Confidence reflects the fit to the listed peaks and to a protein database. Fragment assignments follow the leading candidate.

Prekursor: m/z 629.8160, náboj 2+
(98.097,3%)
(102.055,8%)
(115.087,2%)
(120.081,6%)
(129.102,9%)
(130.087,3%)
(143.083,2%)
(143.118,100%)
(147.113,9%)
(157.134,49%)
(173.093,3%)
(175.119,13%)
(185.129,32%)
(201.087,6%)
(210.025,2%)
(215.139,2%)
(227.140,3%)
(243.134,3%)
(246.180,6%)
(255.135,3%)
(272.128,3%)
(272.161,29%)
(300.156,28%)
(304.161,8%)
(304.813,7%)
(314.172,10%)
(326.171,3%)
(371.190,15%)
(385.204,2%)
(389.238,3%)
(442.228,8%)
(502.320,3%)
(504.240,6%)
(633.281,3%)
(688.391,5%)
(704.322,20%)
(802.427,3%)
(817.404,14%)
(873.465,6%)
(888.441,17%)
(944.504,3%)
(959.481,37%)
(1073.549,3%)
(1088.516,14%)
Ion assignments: 175.119 y1, 304.161 y2, 504.240 y4, 633.281 y5, 704.322 y6, 817.404 y7, 888.441 y8, 959.481 y9, 1088.516 y10, 300.156 b2, 371.190 b3, 442.228 b4, 143.118 a1, 272.161 a2, 115.087 int AA-CO, 143.083 int AA, 157.134 int AI-CO, 173.093 int EA-CO, 185.129 int AI, 201.087 int EA, 314.172 int IAE, 385.204 int EAAI, 102.055 immonium E
Top hit: [Carbamidomethyl]-LEAAIAEAEER
Estimated confidence: likely
Neutral mass: 1257.617 Da

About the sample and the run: Organism(s): Homo sapiens. Enzyme used for proteolysis: trypsin. Instrument and fragmentation method: Q Exactive HF, HCD.